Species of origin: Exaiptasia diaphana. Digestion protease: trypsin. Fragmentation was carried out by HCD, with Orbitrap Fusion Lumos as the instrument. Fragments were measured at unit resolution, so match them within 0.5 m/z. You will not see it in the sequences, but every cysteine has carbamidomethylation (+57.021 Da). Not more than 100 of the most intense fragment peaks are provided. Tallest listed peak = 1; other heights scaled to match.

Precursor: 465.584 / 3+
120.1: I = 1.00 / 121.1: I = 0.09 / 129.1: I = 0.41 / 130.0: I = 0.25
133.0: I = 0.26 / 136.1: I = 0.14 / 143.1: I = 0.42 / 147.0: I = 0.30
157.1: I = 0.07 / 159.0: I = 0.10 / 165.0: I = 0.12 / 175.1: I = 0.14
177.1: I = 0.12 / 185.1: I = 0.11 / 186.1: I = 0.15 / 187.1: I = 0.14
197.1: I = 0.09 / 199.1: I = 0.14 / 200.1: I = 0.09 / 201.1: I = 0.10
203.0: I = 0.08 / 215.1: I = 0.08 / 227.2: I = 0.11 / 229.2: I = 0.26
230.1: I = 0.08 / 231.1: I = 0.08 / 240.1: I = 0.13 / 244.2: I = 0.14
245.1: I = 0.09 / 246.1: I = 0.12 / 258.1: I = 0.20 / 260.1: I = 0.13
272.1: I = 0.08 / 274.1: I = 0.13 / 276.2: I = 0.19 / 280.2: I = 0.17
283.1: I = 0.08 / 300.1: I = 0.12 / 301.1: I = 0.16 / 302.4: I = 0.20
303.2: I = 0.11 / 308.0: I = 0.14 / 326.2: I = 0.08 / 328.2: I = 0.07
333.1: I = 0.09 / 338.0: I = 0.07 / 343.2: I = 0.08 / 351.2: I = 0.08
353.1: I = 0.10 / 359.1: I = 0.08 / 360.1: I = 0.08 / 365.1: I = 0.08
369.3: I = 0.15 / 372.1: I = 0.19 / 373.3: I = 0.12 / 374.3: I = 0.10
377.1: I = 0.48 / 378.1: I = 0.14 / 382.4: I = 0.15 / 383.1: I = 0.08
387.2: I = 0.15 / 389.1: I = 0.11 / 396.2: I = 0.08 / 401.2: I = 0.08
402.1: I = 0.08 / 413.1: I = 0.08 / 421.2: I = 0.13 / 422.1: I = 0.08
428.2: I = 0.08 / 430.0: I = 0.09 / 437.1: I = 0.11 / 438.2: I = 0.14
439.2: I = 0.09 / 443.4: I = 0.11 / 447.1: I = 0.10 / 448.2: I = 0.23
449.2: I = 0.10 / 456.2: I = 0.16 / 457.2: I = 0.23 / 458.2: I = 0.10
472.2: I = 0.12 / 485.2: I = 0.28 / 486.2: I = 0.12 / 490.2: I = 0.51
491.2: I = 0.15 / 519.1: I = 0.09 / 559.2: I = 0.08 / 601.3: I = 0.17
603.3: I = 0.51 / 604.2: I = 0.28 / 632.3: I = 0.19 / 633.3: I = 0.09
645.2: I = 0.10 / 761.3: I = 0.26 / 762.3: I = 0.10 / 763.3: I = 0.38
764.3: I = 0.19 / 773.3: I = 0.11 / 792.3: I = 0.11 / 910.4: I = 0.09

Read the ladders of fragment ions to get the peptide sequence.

Taking the precursor at m/z 465.584 with its charge of 3+, we get a neutral mass of 1393.730 Da.

Start at 19.018 (water plus a proton) and follow the y series from the C-terminus:
y1 147.0: +128.0 = K/Q
y2 276.2: +129.2 = E
y3 377.1: +100.9 = T
y4 490.2: +113.1 = L/I
y5 603.3: +113.1 = L/I
y6 763.3: +160.0 = C(+57.02)
y7 910.4: +147.1 = F
Final y -> MH+: 484.3 = a gap that this step does not resolve

The b series is read from the N-terminus and starts from a proton (1.007):
b2 186.1: +185.1 = a gap that fits A + N, or G + K/Q (order open)
b3 301.1: +115.0 = D
b4 372.1: +71.0 = A
b5 485.2: +113.1 = L/I
b6 632.3: +147.1 = F
b7 792.3: +160.0 = C(+57.02)

So far the sequence reads <185.1>DALFCLLTE(K/Q), with masses in place of the unread parts. I and L are not distinguished.

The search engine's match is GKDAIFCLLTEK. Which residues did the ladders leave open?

- GK: calculated 185.116, observed 185.1
Whole peptide: calculated 1393.728 Da, measured 1393.730.

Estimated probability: 0.99
Peaks accounted for: 120.1 immonium F; 129.1 y1-H2O+; 147.0 y1+; 186.1 b2+; 258.1 y2-H2O+; 276.2 y2+; 283.1 b3-H2O+; 301.1 b3+; 359.1 y3-H2O+; 360.1 y3-NH3+; 372.1 b4+; 377.1 y3+; 378.1 y3+ M+1; 382.4 y6++; 472.2 y4-H2O+; 485.2 b5+; 486.2 b5+ M+1; 490.2 y4+; 491.2 y4+ M+1; 603.3 y5+; 632.3 b6+; 633.3 b6+ M+1; 763.3 y6+; 764.3 y6+ M+1; 792.3 b7+; 910.4 y7+